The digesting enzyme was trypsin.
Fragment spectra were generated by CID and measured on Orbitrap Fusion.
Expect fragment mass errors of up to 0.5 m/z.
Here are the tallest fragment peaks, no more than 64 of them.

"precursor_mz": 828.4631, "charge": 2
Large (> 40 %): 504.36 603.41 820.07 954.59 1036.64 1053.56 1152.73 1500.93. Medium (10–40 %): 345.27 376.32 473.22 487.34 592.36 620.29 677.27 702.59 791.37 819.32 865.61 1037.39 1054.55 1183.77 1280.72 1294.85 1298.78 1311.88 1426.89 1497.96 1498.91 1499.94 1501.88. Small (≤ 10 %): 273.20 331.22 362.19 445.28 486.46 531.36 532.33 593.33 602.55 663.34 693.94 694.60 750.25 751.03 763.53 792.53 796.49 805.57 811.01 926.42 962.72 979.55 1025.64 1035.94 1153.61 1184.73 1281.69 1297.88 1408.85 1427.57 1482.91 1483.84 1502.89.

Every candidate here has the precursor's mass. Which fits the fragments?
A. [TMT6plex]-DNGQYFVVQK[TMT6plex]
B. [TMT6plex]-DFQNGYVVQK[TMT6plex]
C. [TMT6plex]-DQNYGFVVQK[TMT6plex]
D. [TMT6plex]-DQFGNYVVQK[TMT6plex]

D, which is [TMT6plex]-DQFGNYVVQK[TMT6plex]. b and y ions that find a matching peak: 10 for A, 14 for B, 14 for C and 19 for D.

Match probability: 99%
Peak assignments:
y3 603.41
b7 1053.56
b8 1152.73
b6 954.59
y2 504.36
y7 1036.64
y1 376.32
b1 345.27
y9 1311.88
y4 702.59
b5 791.37
y8 1183.77
parent-H2O^2 819.32
b9 1280.72
b2 473.22
b3 620.29
y5 865.61
y9-NH3 1294.85
a3 592.36
b7 isotope 1054.55
b4 677.27
y2-NH3 487.34
y6 979.55
a6 926.42
a7 1025.64
a2 445.28
y2-H2O 486.46
b9 isotope 1281.69
b5 isotope 792.53
b8 isotope 1153.61
y8 isotope 1184.73
y6-NH3 962.72
a5 763.53